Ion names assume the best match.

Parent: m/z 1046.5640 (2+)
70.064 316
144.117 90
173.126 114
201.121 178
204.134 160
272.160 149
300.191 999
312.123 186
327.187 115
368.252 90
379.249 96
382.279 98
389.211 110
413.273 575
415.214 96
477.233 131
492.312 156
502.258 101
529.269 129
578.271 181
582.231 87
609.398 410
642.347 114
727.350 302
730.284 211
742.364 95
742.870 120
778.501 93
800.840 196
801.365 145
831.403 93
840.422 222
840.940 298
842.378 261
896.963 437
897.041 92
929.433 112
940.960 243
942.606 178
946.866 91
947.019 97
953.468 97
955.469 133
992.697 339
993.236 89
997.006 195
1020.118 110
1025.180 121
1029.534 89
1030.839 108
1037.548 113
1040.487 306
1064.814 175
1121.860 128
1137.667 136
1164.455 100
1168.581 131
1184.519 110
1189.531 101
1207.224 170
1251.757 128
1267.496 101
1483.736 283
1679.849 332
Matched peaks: 300.191 -> b3 | 413.273 -> b4 | 896.963 -> y18++ | 609.398 -> b6 | 1679.849 -> y17 | 70.064 -> immonium P | 727.350 -> y8 | 1483.736 -> y15 | 842.378 -> y9 | 840.422 -> y17++ | 201.121 -> b2 | 492.312 -> b5-H2O | 1137.667 -> b11 | 955.469 -> y10 | 1168.581 -> y12 | 742.870 -> y15++ M+1 | 173.126 -> a2 | 1037.548 -> precursor-H2O++ | 389.211 -> y4 | 742.364 -> y15++
Interpretation: SLVLPVPAFNVIN[Deamidated]GGSHAGNK
Match confidence: highly likely, 90%
Modifications: deamidation on N13; Molecular formula: C94H150N26O28; Precursor mass error: +1.0 ppm; Matched intensity: 47%; Cleavages seen: 9 of 20; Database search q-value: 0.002; Precursor neutral mass: 2091.113 Da

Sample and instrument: In terms of species, the sample is from Morus alba. Conditions of this sample: material: suspension culture cells; extract: total protein, phenol extraction, tryptic digest. The digesting enzyme was trypsin. The spectra come from 6550 iFunnel Q-TOF LC/MS, and fragmentation was by CID.